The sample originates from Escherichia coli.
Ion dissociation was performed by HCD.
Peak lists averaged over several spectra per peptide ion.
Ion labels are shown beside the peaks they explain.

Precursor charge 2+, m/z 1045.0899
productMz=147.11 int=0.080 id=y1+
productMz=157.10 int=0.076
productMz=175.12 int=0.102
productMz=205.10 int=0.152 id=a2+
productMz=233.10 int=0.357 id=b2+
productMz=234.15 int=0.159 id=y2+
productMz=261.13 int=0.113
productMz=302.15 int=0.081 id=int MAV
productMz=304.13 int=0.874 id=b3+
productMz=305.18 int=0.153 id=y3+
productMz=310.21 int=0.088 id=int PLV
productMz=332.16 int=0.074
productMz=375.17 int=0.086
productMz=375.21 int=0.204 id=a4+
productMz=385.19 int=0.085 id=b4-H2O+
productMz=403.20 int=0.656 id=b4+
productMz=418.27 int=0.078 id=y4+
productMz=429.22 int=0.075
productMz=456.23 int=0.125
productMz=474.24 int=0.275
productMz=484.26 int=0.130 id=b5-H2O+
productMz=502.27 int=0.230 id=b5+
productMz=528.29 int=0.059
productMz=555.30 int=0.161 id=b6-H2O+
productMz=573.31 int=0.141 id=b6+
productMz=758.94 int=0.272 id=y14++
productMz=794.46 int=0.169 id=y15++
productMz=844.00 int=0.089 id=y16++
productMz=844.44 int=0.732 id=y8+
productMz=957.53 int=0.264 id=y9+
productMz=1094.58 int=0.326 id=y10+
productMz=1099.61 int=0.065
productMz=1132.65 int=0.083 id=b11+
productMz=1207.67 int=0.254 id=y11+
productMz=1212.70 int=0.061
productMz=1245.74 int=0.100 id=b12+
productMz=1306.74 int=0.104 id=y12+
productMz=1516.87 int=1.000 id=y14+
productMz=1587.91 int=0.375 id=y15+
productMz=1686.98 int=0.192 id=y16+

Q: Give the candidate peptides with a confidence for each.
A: TMAVVAPLVLHLPAEEIASK
Match probability: 99%